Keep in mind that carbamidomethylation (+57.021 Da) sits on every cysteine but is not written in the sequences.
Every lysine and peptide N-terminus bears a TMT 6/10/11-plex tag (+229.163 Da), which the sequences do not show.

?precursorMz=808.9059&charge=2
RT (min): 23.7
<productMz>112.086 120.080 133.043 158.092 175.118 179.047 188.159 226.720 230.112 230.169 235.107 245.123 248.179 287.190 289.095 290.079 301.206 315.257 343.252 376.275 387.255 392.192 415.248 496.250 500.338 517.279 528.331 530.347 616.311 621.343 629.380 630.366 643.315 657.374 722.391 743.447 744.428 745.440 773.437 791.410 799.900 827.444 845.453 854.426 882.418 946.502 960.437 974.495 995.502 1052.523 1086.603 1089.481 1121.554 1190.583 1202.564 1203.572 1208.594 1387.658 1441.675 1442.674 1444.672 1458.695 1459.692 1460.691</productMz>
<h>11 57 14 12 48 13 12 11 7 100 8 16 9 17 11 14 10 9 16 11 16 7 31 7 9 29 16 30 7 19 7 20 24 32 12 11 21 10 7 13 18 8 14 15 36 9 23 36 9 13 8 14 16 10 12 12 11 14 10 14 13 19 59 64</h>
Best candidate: GQLESTEFSFSR (prob. 0.99)
Theoretical neutral mass: 1615.8045 Da | Matched intensity: 51% | Cleavages seen: 9 of 11 | Neutral mass: 1615.797 Da | Residues the ladder does not order: S5-T6, F10-S11
Peak labels: cleaved tag 230.169, imm F 120.080, y1 175.118, b7 974.495, b4 657.374, b2 415.248, y5 643.315, y8 960.437, prec-H2O++ 799.900, b1 287.190, b3 528.331, b8 1121.554, a2 387.255, y2-NH3 245.123, b6 845.453, y9 1089.481, y1-NH3 158.092, y10 isotope 1203.572, y10 1202.564, imm R-NH3 112.086, b9 1208.594, b9-H2O 1190.583, a7 946.502, a3 500.338, b6-H2O 827.444, int(FS) 235.107, y4 496.250, y3-NH3 392.192, a4 629.380
Likely also present: ATDLIVNEPGK [z=2] - y1 376.275, b3 517.279, y3 530.347, b4 630.366, b5 743.447, y5 773.437

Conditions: The sample material stems from Arabidopsis thaliana. Conditions of this sample: material: whole seedlings. The digest was prepared with trypsin. The spectra come from Q Exactive, and fragmentation was by HCD.